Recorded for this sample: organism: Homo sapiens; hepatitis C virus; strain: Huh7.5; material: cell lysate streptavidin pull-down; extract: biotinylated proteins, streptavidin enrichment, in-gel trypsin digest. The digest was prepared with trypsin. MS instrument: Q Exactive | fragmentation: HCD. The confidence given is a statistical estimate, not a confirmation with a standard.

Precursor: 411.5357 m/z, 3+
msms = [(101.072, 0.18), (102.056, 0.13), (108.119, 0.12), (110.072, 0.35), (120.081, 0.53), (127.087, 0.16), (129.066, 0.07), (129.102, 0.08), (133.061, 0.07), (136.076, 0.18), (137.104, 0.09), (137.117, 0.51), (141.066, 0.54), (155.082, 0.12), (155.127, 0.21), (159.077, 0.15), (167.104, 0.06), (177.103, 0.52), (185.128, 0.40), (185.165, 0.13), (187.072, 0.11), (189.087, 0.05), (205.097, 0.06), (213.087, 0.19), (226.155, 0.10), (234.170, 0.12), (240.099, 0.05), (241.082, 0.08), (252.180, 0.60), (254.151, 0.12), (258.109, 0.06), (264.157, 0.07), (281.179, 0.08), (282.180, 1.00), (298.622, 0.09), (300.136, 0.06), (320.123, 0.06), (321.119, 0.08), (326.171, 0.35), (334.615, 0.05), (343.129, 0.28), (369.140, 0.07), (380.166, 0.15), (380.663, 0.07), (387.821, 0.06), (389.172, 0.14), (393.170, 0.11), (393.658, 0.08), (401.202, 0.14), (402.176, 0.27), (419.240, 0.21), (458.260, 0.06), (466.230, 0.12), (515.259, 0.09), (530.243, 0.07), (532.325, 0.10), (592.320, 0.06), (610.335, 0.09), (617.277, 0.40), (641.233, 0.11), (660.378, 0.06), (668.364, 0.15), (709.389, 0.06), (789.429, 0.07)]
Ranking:
- ADQEEQIHPR[+10.0083], 0.99
Mods: a heavy SILAC label on R10
Formula: C44[13C]6H79N13[15N]4O19
Mass error: +2.6 ppm
Share of listed intensity explained: 26%
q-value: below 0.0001
Residues the ladder does not order: A1-D2, Q3-E4
Assignments: 101.07 (imm(Q)), 102.06 (imm(E)), 110.07 (imm(H)), 159.08 (a2), 185.13 (y1), 187.07 (b2), 282.18 (y2), 419.24 (y3), 515.26 (y8-NH3++), 532.33 (y4), 660.38 (y5), 789.43 (y6)